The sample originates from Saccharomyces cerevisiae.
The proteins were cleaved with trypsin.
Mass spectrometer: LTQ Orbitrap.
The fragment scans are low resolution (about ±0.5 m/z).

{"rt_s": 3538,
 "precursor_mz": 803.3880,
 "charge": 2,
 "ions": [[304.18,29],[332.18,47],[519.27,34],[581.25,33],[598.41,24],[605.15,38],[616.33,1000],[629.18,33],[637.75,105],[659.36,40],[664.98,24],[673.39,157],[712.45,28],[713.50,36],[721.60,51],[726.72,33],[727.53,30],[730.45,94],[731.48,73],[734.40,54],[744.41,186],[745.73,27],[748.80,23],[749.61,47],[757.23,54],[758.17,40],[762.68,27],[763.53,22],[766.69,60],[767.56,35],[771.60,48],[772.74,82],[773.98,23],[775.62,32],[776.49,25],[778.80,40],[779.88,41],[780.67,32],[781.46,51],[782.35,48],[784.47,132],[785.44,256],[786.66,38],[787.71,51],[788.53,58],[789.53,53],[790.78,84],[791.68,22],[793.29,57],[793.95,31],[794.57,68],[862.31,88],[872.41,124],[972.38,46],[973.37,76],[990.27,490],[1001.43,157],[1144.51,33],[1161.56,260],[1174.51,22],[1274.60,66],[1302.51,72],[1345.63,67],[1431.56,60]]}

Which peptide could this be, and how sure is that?
1. FIALC[Carbamidomethyl]EQQPSQER | almost certain, 99%

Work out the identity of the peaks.
332.18	b3
519.27	y4
581.25	y9++
616.33	y5
637.75	y10++
673.39	y11++
734.40	b6
744.41	y6
794.57	precursor-H2O++
862.31	b7
872.41	y7
972.38	b8-H2O
973.37	b8-NH3
990.27	b8
1001.43	y8
1144.51	y9-NH3
1161.56	y9
1174.51	b10
1302.51	b11
1345.63	y11
1431.56	b12

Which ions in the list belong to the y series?
y4, y5, y6, y7, y8, y9, y10 and y11.

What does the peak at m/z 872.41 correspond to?
m/z: 872.41 | Ion: y7 | Description: the last 7 residues (QQPSQER), charge 1+

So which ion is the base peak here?
mz=616.33; ion=y5; description=the last 5 residues (PSQER), charge 1+